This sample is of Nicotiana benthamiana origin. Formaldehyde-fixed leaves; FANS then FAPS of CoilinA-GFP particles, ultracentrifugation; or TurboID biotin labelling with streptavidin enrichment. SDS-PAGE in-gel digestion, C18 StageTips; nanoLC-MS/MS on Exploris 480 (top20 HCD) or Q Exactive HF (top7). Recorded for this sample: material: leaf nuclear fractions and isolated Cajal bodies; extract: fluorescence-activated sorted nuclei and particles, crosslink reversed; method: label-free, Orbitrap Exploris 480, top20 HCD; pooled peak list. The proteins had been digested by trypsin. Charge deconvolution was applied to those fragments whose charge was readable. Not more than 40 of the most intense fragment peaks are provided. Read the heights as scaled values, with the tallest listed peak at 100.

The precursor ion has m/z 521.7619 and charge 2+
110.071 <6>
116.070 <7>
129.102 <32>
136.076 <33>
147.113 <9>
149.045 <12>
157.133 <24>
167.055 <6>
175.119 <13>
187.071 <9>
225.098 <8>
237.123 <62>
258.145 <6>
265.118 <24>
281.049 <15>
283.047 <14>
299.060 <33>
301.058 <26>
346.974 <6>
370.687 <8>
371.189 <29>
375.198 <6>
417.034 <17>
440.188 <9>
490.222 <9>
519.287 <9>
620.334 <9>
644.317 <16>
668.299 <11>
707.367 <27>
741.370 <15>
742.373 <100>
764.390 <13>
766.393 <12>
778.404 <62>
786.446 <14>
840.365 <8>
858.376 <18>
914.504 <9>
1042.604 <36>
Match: TYASTGVSTR (prob. 0.99)
Matched intensity: 31%; Bonds covered: 5 of 9; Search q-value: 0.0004
Peak identities: a2 = 237.123, y8 = 778.404, Y immonium = 136.076, y7 = 707.367, b2 = 265.118, y1 = 175.119, y6 = 620.334, y5 = 519.287, int. TGV = 258.145